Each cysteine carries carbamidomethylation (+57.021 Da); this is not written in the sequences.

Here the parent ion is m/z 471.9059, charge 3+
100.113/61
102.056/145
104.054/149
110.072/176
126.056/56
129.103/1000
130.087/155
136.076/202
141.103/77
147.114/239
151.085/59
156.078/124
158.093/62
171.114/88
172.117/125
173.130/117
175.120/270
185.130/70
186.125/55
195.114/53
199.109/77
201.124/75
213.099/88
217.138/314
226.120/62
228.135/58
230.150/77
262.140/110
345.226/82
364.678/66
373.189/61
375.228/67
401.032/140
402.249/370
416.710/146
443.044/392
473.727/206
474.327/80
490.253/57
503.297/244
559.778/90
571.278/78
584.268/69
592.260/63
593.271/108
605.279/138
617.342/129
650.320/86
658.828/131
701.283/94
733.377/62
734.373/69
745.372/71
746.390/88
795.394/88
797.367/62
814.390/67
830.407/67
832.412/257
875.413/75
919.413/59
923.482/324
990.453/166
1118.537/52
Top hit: PPTKDEENTGGIR
P(correct): 99%
Next best: none in contention
Modifications: none | Formula: C58H96N18O23 | Calculated mass: 1412.6896 Da | Mass error: +4.4 ppm | Backbone bonds with an ion: 11 of 12 | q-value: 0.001 | Protein match: Protein SUR7 (SUR7, Q5A4M8) | Termini: one end was not made by the enzyme | Order not shown by the fragments: G11-I12
What each peak is: 102.056 imm(E); 158.093 y1-NH3; 175.120 y1; 195.114 b2; 228.135 int. GGI; 345.226 y3; 402.249 y4; 503.297 y5; 559.778 y10²⁺; 571.278 int. PTKDE; 617.342 y6; 650.320 b6-H2O; 658.828 y12²⁺; 746.390 y7; 797.367 b7; 875.413 y8; 990.453 y9; 1118.537 y10

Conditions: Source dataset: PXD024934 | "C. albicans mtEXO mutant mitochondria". Sample organism: Candida albicans. Recorded for this sample: material: isolated mitochondria; extract: FASP trypsin digest. The sample was digested using trypsin. Instrument: LTQ Orbitrap Elite, HCD.